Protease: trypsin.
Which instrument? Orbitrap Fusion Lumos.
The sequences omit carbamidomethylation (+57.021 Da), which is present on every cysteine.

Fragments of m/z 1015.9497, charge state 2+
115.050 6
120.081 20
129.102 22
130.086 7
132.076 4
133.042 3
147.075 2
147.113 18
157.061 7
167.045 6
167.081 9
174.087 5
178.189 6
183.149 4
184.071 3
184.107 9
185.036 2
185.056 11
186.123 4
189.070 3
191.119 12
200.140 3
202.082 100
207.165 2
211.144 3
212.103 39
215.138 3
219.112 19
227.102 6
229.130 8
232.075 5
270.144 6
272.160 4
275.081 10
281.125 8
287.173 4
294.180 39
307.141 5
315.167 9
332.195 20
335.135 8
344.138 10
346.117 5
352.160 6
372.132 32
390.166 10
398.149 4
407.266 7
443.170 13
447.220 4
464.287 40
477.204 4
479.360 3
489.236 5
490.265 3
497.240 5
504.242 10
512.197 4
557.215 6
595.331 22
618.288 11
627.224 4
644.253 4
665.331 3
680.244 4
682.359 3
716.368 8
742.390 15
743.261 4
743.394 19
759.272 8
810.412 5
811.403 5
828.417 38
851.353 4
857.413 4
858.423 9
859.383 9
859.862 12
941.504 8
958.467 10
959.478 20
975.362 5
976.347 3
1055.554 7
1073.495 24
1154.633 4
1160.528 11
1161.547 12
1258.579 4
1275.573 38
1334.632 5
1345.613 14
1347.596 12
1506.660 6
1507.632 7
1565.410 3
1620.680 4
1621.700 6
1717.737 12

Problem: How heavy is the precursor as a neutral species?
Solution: 2029.885 Da, which is the difference m/z − 1.00728 multiplied by 2.

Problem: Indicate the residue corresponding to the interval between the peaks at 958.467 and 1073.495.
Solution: The distance between the peaks is 115.028, which fits the residue mass of aspartate (D), 115.027.

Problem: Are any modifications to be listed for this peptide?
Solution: No reportable modification.

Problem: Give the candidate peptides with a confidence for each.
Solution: SNLPNCANSDTDFMGLFK
Confidence in the match: 99%

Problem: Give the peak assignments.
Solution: imm(F) = 120.081 | y1-H2O = 129.102 | y1-NH3 = 130.086 | imm(C(cam)) = 133.042 | y1 = 147.113 | a2 = 174.087 | b2-H2O = 184.071 | b2-NH3 = 185.056 | b2 = 202.082 | a3 = 287.173 | y2 = 294.180 | b3 = 315.167 | internal NCA = 346.117 | internal PNC = 372.132 | y3 = 407.266 | internal PNCA = 443.170 | y4 = 464.287 | internal PNCAN = 557.215 | y5 = 595.331 | y6 = 742.390 | y7 = 857.413 | y8 = 958.467 | y9 = 1073.495 | y10 = 1160.528 | y12 = 1345.613

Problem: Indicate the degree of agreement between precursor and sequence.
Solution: The theoretical value, m/z 1015.9510, yields a relative error of -1.2 ppm.

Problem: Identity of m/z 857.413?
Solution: The peak at m/z 857.413 comes from y7, that is, the last 7 residues (DFMGLFK), charge 1+.

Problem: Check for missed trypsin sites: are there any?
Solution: It has none.

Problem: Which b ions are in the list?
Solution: b2 and b3.